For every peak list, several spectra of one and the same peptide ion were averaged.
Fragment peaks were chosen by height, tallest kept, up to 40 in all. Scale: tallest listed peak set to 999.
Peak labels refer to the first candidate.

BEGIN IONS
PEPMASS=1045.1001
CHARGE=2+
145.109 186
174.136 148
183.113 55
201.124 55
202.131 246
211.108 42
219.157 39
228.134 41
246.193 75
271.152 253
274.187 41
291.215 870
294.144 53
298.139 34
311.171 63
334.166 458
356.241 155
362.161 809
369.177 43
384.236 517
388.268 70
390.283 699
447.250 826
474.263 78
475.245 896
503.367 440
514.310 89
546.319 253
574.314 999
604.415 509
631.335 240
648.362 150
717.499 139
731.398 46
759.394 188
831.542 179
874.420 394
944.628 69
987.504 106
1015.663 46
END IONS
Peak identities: 291.215 y1; 390.283 y2; 503.367 y3; 604.415 y4; 717.499 y5; 831.542 y6; 944.628 y7; 1015.663 y8; 202.131 b1; 362.161 b2; 475.245 b3; 574.314 b4; 631.335 b5; 759.394 b6; 874.420 b7; 987.504 b8; 274.187 y1-NH3; 174.136 a1; 334.166 a2; 447.250 a3; 546.319 a4; 731.398 a6; 183.113 LS-H2O internal; 201.124 LS internal; 228.134 LN internal; 145.109 tag ion
Rank 1: (+144.10)-GC(+57.02)IVGQDLSALNLTLVK(+144.10)
Assignment confidence: very strong
Also possible: -
Mods: an iTRAQ 4-plex tag on the N-terminus, carbamidomethylation on C2 and an iTRAQ 4-plex tag on K17; Molecular formula: C86[13C]6H161N23[15N]2O27S; Intensity explained: 84%; Bonds covered: 16 of 16

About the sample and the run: The sample originates from Plasmodium falciparum. Precursors were fragmented using HCD.